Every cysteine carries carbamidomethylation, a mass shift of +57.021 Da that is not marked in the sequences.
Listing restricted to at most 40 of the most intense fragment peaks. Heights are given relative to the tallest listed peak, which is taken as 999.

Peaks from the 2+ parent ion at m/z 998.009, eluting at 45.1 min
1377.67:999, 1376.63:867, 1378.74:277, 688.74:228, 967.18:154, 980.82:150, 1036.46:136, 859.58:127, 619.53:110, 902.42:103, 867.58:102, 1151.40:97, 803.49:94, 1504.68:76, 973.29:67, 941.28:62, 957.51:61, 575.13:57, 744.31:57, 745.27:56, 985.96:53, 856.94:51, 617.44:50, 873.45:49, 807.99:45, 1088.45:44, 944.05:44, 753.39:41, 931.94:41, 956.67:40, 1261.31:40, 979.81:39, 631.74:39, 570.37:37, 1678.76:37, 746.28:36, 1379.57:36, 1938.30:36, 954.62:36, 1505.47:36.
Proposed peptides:
- FIETKPENYQGIEEAAR [99%]
Calculated monoisotopic mass: 1993.9745 Da | Explained intensity: 39% | Residues whose order the peaks leave open: F1-E3, P6-N8, Q10-I12, A15-R17
Assigned peaks: 575.13 -> y5, 619.53 -> b5, 688.74 -> y12++, 803.49 -> y14++, 873.45 -> y8, 902.42 -> b16-NH3++ or b16-H2O++, 941.28 -> b8-H2O, 1036.46 -> y9, 1376.63 -> y12, 1504.68 -> y13, 1678.76 -> b14

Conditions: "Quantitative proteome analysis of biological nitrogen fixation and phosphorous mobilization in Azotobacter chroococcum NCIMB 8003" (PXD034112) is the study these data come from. Conditions of this sample: organism: Azotobacter chroococcum; strain: NCIMB 8003; material: cells. Proteins were subjected to digestion with trypsin. Peptides were fragmented with CID and the spectra were recorded on Orbitrap Fusion. Fragment masses are of low resolution, good to about 0.5 m/z.